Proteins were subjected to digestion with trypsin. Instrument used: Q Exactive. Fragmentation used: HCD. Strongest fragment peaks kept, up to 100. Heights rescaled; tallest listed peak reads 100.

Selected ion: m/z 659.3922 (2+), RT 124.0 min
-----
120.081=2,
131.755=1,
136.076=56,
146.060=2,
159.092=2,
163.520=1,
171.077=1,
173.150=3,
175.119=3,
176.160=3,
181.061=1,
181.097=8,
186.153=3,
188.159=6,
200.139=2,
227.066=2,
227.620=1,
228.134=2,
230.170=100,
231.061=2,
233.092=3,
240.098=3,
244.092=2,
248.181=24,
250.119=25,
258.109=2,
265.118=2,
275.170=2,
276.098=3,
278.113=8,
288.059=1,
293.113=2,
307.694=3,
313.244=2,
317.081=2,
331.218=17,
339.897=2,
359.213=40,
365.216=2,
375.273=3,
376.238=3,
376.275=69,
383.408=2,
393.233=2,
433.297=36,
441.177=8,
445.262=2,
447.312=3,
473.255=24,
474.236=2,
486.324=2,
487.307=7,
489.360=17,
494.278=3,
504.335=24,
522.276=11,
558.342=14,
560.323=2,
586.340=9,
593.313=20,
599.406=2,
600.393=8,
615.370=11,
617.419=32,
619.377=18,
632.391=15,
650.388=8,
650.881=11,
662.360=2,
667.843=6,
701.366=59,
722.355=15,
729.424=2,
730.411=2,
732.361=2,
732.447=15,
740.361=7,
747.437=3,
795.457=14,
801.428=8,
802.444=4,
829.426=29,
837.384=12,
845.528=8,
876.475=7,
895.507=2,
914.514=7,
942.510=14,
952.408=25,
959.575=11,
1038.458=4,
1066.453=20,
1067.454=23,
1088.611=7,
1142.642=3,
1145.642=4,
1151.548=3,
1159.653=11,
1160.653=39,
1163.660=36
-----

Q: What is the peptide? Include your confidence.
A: (tmt)-ENLDQLK(tmt)
Chance of being right: 0.99

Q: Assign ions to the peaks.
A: cleaved tag (230.170); a1 (331.218); b1 (359.213); y1 (376.275); a2 (445.262); b2 (473.255); y2 (489.360); a3 (558.342); b3 (586.340); y3-H2O (599.406); y3-NH3 (600.393); y3 (617.419); precursor-H2O(2+) (650.388); precursor-NH3(2+) (650.881); b4 (701.366); y4 (732.447); a5 (801.428); b5 (829.426); y5 (845.528); a6 (914.514); b6 (942.510); y6 (959.575)
Likely interfering peptide: (tmt)-EYAEDDNIYQQK(tmt), 3+, precursor 658.66. Ions: y2 (504.335); b2 (522.276); b3 (593.313); y3 (632.391); b4 (722.355); y4 (795.457); b5 (837.384); b6 (952.408); b7 (1066.453)